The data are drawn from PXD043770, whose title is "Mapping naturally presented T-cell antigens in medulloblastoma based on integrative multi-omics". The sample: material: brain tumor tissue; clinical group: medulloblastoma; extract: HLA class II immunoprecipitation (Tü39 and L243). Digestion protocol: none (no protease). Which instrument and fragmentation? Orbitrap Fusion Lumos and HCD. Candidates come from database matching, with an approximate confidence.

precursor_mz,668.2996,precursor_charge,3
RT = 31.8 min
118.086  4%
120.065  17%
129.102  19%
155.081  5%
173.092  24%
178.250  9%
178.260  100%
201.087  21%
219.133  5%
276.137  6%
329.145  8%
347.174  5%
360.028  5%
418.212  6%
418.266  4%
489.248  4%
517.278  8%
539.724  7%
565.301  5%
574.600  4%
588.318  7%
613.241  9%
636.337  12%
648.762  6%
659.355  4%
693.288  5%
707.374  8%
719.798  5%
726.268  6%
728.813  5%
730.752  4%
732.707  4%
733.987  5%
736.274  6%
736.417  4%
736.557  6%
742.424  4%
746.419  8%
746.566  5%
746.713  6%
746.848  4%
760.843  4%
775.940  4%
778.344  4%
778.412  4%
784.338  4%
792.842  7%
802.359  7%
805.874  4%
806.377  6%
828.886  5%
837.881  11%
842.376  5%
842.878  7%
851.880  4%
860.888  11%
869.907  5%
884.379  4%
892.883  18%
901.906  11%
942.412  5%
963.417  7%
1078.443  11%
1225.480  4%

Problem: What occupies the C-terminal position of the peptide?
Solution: T, threonine.

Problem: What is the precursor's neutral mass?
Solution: The m/z less the proton mass (1.00728), all multiplied by 3, is 2001.877 Da.

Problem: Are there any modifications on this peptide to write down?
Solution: Yes, namely oxidation on M10.

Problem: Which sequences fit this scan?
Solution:
1. AEQAERYDDM(+15.99)ASAMKAVT (confident)

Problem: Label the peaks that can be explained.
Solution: [(120.065, "y(1) +T"), (219.133, "y(2) +V"), (418.266, "y(4) +KA"), (707.374, "y(7) +SAM"), (778.412, "y(8) +A"), (802.359, "y(14) 2+"), (837.881, "y(15) 2+ +A"), (901.906, "y(16) 2+ +Q"), (201.087, "b(2) +AE"), (329.145, "b(3) +Q"), (963.417, "b(8)"), (1078.443, "b(9) +D"), (539.724, "b(9) 2+"), (1225.480, "b(10) +M(+15.99)"), (613.241, "b(10) 2+"), (648.762, "b(11) 2+ +A"), (892.883, "b(16) 2+"), (942.412, "b(17) 2+ +V"), (805.874, "y(15)-CH4SO 2+"), (869.907, "y(16)-CH4SO 2+"), (173.092, "a(2)"), (418.212, "SAMK internal"), (806.377, "y(15)-CH4SO 2+ iso1")]

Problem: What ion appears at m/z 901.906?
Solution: It is y(16) 2+ at m/z 901.906: the last 16 residues (QAERYDDMASAMKAVT), charge 2+.

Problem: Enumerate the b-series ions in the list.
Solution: b2, b3, b8, b9, b10, b11, b16 and b17.